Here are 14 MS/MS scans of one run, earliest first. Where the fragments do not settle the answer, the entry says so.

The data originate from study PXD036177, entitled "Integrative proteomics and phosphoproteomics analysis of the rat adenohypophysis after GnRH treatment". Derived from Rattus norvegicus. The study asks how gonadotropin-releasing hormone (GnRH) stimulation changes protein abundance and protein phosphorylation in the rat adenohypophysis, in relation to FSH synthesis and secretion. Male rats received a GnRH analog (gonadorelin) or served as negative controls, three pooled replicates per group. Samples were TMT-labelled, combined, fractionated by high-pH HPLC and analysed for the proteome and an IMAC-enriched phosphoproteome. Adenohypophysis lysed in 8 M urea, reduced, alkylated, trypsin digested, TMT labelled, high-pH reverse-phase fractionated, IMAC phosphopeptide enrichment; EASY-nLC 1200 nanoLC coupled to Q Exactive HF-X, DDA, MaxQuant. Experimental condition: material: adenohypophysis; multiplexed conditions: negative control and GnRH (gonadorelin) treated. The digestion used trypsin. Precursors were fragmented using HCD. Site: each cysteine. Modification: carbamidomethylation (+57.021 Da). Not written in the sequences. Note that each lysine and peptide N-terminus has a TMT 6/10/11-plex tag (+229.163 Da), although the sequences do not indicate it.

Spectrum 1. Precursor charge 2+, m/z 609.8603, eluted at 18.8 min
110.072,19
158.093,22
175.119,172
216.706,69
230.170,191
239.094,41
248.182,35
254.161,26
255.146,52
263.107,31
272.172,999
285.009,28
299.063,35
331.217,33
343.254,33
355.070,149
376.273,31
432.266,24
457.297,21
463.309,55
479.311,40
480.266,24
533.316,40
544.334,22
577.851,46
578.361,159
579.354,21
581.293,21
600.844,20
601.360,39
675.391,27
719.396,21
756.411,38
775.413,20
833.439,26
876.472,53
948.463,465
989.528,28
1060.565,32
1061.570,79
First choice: INSPN(deam)SK
Conf.: weak, 60%
Also possible: -
Assigned peaks:
- 376.273: y1 +K
- 463.309: y2 +S
- 675.391: y4 +PN(deam)
- 876.472: y6 +NS
- 343.254: b1 +I
- 457.297: b2 +N
- 544.334: b3 +S
- 756.411: b5 +PN(deam)
- 600.844: precursor-H2O(2+)
- 230.170: tag ion

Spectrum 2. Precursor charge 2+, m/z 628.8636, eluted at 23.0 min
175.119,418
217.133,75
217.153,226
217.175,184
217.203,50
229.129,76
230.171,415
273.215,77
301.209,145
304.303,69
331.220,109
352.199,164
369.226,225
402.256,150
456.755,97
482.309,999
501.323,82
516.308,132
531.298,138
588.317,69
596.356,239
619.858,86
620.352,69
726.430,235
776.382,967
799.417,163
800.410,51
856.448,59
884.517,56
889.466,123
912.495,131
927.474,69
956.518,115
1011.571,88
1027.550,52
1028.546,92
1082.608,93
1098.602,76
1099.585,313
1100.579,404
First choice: ATEGPNLVAR
Conf.: very strong, 99%
Also possible: -
Error: +3.1 ppm | Intensity explained: 33% | Cleavage: one end was not made by the enzyme | Residues the ladder does not order: P5-N6
Assigned peaks:
- 175.119: y1 +R
- 726.430: y7
- 956.518: y9 +TE
- 301.209: b1 +A
- 402.256: b2 +T
- 531.298: b3 +E
- 588.317: b4 +G
- 799.417: b6 +PN
- 912.495: b7 +L
- 1011.571: b8 +V
- 1082.608: b9 +A
- 229.129: y2-NH3
- 273.215: a1
- 619.858: precursor-H2O(2+)
- 620.352: precursor-NH3(2+)
- 230.171: tag ion

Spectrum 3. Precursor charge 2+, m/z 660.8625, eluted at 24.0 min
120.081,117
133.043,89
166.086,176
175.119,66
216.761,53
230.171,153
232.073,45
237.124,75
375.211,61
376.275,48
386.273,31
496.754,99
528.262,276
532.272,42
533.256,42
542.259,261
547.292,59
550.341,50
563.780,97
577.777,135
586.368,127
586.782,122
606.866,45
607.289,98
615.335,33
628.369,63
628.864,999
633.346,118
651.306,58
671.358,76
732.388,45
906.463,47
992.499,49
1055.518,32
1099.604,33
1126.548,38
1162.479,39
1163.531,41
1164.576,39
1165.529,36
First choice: M(ox)ATADGLIQR
Conf.: weak, 60%
Also possible: -
Assigned peaks:
- 175.119: y1 +R
- 586.368: y5
- 671.358: b5-CH4SO
- 628.864: precursor-CH4SO(2+)
- 230.171: tag ion

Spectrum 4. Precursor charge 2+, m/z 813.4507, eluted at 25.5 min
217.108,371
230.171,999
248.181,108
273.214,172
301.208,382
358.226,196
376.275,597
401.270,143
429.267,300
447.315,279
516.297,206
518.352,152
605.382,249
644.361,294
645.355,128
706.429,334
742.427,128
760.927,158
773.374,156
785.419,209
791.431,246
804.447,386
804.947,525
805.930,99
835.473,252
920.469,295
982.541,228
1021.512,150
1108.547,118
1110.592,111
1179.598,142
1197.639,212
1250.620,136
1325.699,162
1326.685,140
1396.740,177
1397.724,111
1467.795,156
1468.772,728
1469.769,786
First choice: AGASQFETSAAK
Conf.: very strong, 99%
Also possible: -
Error: +2.6 ppm | Intensity explained: 68% | Cleavage: one end was not made by the enzyme | Residues the ladder does not order: none
Assigned peaks:
- 376.275: y1 +K
- 447.315: y2 +A
- 518.352: y3 +A
- 605.382: y4 +S
- 706.429: y5 +T
- 835.473: y6 +E
- 982.541: y7 +F
- 1110.592: y8 +Q
- 1197.639: y9 +S
- 1325.699: y11 +GA
- 301.208: b1 +A
- 358.226: b2 +G
- 429.267: b3 +A
- 516.297: b4 +S
- 644.361: b5 +Q
- 791.431: b6 +F
- 920.469: b7 +E
- 1021.512: b8 +T
- 1108.547: b9 +S
- 1179.598: b10 +A
- 1250.620: b11 +A
- 273.214: a1
- 401.270: a3
- 804.447: precursor-H2O(2+)
- 804.947: precursor-NH3(2+)
- 230.171: tag ion

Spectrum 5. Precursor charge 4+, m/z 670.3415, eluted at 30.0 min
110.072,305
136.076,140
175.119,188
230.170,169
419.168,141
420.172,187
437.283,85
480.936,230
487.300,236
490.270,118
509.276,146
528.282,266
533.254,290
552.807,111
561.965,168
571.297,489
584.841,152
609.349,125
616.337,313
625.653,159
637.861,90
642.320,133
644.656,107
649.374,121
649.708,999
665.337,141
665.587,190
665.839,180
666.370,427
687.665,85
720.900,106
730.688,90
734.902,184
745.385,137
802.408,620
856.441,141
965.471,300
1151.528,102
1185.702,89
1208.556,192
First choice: NCWGKIGGHGGEYGEEALQR as its M+2 isotope
Conf.: very strong, 99%
Also possible: -
Intensity explained: 67% | Residues the ladder does not order: N1-K5, A17-Q19
Assigned peaks:
- 175.119: y1 +R
- 487.300: y4 +ALQ
- 616.337: y5 +E
- 745.385: y6 +E
- 802.408: y7 +G
- 965.471: y8 +Y
- 1151.528: y10 +GE
- 1208.556: y11 +G
- 552.807: b5(2+)
- 609.349: b6(2+) +I
- 637.861: b7(2+) +G
- 666.370: b8(2+) +G
- 734.902: b9(2+) +H
- 490.270: b9(3+)
- 509.276: b10(3+) +G
- 528.282: b11(3+) +G
- 856.441: b12(2+) +E
- 571.297: b12(3+)
- 625.653: b13(3+) +Y
- 644.656: b14(3+) +G
- 730.688: b16(3+) +EE
- 665.337: precursor-H2O(4+)
- 665.587: precursor-NH3(4+)
- 110.072: immonium H
- 136.076: immonium Y
- 230.170: tag ion
- 665.839: precursor-NH3(4+)+i

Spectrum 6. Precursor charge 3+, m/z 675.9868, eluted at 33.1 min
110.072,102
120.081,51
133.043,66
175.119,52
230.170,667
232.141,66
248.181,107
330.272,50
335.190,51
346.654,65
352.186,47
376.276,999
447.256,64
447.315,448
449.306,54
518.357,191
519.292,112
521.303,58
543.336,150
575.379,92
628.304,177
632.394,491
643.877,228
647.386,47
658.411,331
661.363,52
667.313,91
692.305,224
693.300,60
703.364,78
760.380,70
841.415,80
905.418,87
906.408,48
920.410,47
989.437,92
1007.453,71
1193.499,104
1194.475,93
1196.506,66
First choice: EALCGCSINVPTM(ox)DGR as its M+1 isotope
Conf.: strong, 90%
Also possible: EALCGCSINVP(ox)TMDGR as its M+1 isotope (very weak, 10%)
These differ only in where the modification sits.
Intensity explained: 31% | Residues the ladder does not order: E1-L3, G5-S7, N9-V10, P11-D14
Assigned peaks (top candidate):
- 175.119: y1 +R
- 232.141: y2 +G
- 692.305: y6
- 346.654: y6(2+)
- 905.418: y8 +NV
- 543.336: b3 +EAL
- 703.364: b4 +C
- 1007.453: b7 +GCS
- 628.304: y6-CH4SO
- 841.415: y8-CH4SO
- 989.437: b7-H2O
- 133.043: immonium C(cam)
- 230.170: tag ion

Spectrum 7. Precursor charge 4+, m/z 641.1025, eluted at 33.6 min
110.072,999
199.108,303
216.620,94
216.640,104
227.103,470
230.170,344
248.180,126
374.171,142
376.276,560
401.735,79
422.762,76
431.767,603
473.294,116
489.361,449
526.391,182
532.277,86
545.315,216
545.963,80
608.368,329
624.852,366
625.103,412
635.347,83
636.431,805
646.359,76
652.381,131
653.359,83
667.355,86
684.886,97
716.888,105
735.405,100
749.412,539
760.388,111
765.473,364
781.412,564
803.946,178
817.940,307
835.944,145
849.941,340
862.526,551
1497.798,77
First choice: VSETRPSTM(ox)VVEHPEFLK as its M+1 isotope
Conf.: strong, 85%
Also possible: VSETRP(ox)STMVVEHPEFLK as its M+1 isotope (very weak, 10%)
These differ only in where the modification sits.
Intensity explained: 73% | Residues the ladder does not order: V1-E3, P6-V10
Assigned peaks (top candidate):
- 376.276: y1 +K
- 489.361: y2 +L
- 636.431: y3 +F
- 765.473: y4 +E
- 862.526: y5 +P
- 431.767: y5(2+)
- 545.315: b3 +VSE
- 646.359: b4 +T
- 401.735: b5(2+) +R
- 667.355: b10(2+)
- 716.888: b11(2+) +V
- 781.412: b12(2+) +E
- 849.941: b13(2+) +H
- 422.762: y5-H2O(2+)
- 624.852: precursor-CH4SO(4+)
- 199.108: internal PE-CO
- 227.103: internal PE
- 374.171: internal PEF
- 110.072: immonium H
- 230.170: tag ion
- 625.103: precursor-CH4SO(4+)+i

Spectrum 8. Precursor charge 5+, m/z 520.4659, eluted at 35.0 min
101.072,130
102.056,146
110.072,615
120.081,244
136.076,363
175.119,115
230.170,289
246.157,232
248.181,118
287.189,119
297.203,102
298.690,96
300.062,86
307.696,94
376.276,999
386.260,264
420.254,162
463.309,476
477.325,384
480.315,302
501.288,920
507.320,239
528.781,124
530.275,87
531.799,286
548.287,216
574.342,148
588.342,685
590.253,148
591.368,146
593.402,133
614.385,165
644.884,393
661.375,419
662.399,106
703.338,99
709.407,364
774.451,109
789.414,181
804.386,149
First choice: GVDPDCAHHYQDVLFHTK as its M+1 isotope
Conf.: moderate, 65%
Also possible: -
Assigned peaks:
- 376.276: y1 +K
- 477.325: y2 +T
- 614.385: y3 +H
- 307.696: y3(2+)
- 287.189: b1 +G
- 386.260: b2 +V
- 501.288: b3 +D
- 298.690: y3-H2O(2+)
- 101.072: immonium Q
- 110.072: immonium H
- 120.081: immonium F
- 136.076: immonium Y
- 230.170: tag ion

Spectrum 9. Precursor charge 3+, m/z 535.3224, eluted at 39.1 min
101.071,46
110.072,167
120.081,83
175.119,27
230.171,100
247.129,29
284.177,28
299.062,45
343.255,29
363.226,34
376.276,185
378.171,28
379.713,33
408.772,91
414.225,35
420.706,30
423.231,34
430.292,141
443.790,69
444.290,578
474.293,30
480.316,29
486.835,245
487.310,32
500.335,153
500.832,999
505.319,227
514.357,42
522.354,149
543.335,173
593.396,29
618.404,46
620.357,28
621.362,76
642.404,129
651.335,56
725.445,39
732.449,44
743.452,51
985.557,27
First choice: LAEVTQNIEK as its M+1 isotope
Conf.: very strong, 99%
Also possible: -
Intensity explained: 26% | Residues the ladder does not order: A2-E3
Assigned peaks:
- 376.276: y1 +K
- 505.319: y2 +E
- 618.404: y3 +I
- 732.449: y4 +N
- 343.255: b1 +L
- 543.335: b3 +AE
- 642.404: b4 +V
- 743.452: b5 +T
- 985.557: b7 +QN
- 487.310: y2-H2O
- 725.445: b5-H2O
- 101.071: immonium Q
- 230.171: tag ion

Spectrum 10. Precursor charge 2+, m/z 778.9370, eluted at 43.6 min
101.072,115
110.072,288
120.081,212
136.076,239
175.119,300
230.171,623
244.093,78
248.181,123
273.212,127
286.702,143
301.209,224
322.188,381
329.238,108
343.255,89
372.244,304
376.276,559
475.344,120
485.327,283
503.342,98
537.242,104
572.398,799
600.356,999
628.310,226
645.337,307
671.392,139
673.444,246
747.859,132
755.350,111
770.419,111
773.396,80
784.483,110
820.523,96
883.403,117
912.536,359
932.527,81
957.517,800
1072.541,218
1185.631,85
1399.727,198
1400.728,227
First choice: AALN(deam)ALQPPEFR
Conf.: very strong, 99%
Also possible: -
Error: +2.1 ppm | Intensity explained: 60% | Residues the ladder does not order: P8-E10
Assigned peaks:
- 175.119: y1 +R
- 322.188: y2 +F
- 645.337: y5 +PPE
- 773.396: y6 +Q
- 957.517: y8 +AL
- 1072.541: y9 +N(deam)
- 1185.631: y10 +L
- 301.209: b1 +A
- 372.244: b2 +A
- 485.327: b3 +L
- 600.356: b4 +N(deam)
- 671.392: b5 +A
- 784.483: b6 +L
- 912.536: b7 +Q
- 628.310: y5-NH3
- 273.212: a1
- 770.419: precursor-NH3(2+)
- 101.072: immonium Q
- 120.081: immonium F
- 230.171: tag ion

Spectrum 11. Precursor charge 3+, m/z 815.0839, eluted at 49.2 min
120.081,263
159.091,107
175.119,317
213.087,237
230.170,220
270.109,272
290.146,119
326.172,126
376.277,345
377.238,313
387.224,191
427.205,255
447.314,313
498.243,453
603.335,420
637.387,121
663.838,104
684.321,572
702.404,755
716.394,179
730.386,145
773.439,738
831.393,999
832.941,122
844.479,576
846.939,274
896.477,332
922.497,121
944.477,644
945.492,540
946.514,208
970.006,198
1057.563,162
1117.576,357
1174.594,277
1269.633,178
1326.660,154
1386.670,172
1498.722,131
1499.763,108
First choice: FPQ(deam)VAATGDGPDIIFWAHDR
Conf.: very strong, 98%
Also possible: -
Error: +5.2 ppm | Intensity explained: 74% | Residues the ladder does not order: P2-Q3, G8-D9, P11-D12
Assigned peaks:
- 175.119: y1 +R
- 290.146: y2 +D
- 427.205: y3 +H
- 498.243: y4 +A
- 684.321: y5 +W
- 831.393: y6 +F
- 944.477: y7 +I
- 1057.563: y8 +I
- 1269.633: y10 +PD
- 1326.660: y11 +G
- 663.838: y11(2+)
- 1498.722: y13 +GD
- 377.238: b1 +F
- 603.335: b3 +PQ(deam)
- 702.404: b4 +V
- 773.439: b5 +A
- 844.479: b6 +A
- 1117.576: b9 +TGD
- 1174.594: b10 +G
- 1386.670: b12 +PD
- 1499.763: b13 +I
- 213.087: internal PD
- 270.109: internal DGP
- 326.172: internal PQ(deam)V
- 120.081: immonium F
- 159.091: immonium W
- 230.170: tag ion

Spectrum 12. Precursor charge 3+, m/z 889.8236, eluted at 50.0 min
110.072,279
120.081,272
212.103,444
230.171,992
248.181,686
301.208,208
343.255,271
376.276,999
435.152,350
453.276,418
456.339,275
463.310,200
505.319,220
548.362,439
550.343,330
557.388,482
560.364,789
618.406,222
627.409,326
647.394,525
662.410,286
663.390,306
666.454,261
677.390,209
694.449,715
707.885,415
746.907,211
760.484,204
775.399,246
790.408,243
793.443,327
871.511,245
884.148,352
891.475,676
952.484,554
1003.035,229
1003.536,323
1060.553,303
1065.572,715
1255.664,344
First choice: ASAFALQEQPVVNAVIDDATK plus a sodium ion in place of a proton (+21.982 Da), site not determined
Conf.: weak, 40%
Also possible: AFTQNSQLTLHQRLHTGEK (very weak, 15%)
The fragments do not clearly separate these candidates.
Assigned peaks (top candidate):
- 376.276: y1 +K
- 548.362: y3 +AT
- 663.390: y4 +D
- 301.208: b1 +A
- 677.390: b5
- 884.148: precursor-NH3(3+)
- 120.081: immonium F
- 230.171: tag ion

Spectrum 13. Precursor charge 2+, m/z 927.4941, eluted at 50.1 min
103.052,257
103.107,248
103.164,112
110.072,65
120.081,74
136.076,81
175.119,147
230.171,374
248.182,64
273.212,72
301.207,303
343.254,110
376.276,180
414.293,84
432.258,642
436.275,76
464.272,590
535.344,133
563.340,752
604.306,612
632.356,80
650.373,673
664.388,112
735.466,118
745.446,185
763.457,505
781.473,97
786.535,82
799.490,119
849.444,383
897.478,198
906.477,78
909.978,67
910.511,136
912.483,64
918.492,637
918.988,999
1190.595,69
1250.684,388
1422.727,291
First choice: unassigned

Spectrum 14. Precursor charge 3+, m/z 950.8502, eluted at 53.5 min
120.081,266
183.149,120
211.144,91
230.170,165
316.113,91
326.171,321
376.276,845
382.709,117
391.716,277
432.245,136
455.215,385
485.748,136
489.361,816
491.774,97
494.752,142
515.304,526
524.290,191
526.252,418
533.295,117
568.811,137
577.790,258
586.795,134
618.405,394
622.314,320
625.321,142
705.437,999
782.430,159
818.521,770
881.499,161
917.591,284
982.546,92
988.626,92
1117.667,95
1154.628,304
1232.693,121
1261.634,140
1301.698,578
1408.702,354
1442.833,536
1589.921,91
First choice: GEVP(ox)CTVTTAFPLDEAVLSELK
Conf.: moderate, 70%
Also possible: -
Assigned peaks:
- 376.276: y1 +K
- 489.361: y2 +L
- 618.405: y3 +E
- 705.437: y4 +S
- 818.521: y5 +L
- 917.591: y6 +V
- 988.626: y7 +A
- 1117.667: y8 +E
- 1232.693: y9 +D
- 1442.833: y11 +PL
- 881.499: y14(2+) +TAF
- 515.304: b3 +GEV
- 1261.634: b10
- 1408.702: b11 +F
- 183.149: internal PL-CO
- 211.144: internal PL
- 316.113: internal DEA
- 326.171: internal PLD
- 455.215: internal PLDE
- 526.252: internal PLDEA
- 625.321: internal PLDEAV
- 120.081: immonium F
- 230.170: tag ion